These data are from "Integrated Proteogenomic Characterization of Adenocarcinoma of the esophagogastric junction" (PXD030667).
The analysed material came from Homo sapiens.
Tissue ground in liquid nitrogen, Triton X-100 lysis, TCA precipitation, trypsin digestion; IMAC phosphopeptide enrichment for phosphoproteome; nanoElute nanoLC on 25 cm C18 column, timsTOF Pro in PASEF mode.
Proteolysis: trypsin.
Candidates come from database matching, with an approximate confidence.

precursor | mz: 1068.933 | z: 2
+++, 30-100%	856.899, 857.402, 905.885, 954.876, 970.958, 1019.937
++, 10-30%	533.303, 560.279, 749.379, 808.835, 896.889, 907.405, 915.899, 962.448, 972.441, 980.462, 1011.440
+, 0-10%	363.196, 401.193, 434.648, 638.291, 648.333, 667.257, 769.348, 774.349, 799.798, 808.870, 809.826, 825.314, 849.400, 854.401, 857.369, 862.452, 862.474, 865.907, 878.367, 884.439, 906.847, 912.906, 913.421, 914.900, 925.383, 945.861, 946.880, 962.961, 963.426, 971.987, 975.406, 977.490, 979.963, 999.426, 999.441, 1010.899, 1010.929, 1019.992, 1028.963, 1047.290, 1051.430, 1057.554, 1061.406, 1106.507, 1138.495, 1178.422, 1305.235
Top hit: VEPPHS[Phospho]S[Phospho]HEDLTDGLSTR
Est. probability: 0.99
PTMs: phosphorylation on S6 and phosphorylation on S7
Formula: C82H131N25O38P2
Monoisotopic mass: 2135.8562 Da
Share of listed intensity explained: 47%
Backbone bonds with an ion: 8 of 17
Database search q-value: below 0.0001
Protein match: Transmembrane protein 94 (TMEM94, Q12767)
Protein positions: 439-456
Protein's organism: Homo sapiens
Measured neutral mass: 2135.851 Da
Labelled peaks: y3+ = 363.196, y5+ = 533.303, y6+ = 648.333, y7+ = 749.379, y8+ = 862.474, y9+ = 977.490, y16++ = 954.876, b5+ = 560.279, y14-H3PO4++ = 808.835, y15-H3PO4++ = 857.369, y16-H3PO4++ = 905.885, y16-H2O++ = 945.861, y17-NH3++ = 1010.899, precursor-H3PO4++ = 1019.937